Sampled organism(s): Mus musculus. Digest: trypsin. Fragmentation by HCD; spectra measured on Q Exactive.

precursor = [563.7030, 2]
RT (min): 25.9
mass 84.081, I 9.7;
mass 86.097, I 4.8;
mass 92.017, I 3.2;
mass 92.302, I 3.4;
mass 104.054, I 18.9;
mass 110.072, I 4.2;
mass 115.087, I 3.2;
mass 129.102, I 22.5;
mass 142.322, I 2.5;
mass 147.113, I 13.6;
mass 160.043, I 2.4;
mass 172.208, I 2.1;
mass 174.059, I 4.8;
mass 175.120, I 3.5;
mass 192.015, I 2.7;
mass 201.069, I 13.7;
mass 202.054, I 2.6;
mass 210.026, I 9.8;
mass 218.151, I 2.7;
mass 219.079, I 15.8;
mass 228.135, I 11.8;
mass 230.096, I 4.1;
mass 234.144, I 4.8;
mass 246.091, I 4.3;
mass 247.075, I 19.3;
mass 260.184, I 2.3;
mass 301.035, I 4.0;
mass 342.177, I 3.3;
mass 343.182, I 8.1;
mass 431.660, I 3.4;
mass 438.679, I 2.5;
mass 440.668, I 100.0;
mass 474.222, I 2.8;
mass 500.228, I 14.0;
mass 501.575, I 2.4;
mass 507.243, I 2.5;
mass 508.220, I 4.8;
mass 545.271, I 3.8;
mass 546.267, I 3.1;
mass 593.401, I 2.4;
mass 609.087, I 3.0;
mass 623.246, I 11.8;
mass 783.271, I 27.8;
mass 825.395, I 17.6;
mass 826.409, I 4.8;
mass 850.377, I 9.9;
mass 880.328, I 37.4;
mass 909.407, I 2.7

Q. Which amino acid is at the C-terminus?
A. K = lysine.

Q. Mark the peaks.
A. 147.113 = y1; 234.144 = y2; 508.220 = y4; 623.246 = y5; 783.271 = y6; 880.328 = y7; 440.668 = y7²⁺; 247.075 = b2; 129.102 = y1-H2O; 431.660 = y7-H2O²⁺; 219.079 = a2; 84.081 = imm(K-NH3); 104.054 = imm(M)

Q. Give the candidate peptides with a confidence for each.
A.
1) MDPC(cam)DNC(cam)SK	0.99

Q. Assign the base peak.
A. The m/z 440.668 peak is y7²⁺, meaning the last 7 residues (PCDNCSK), charge 2+.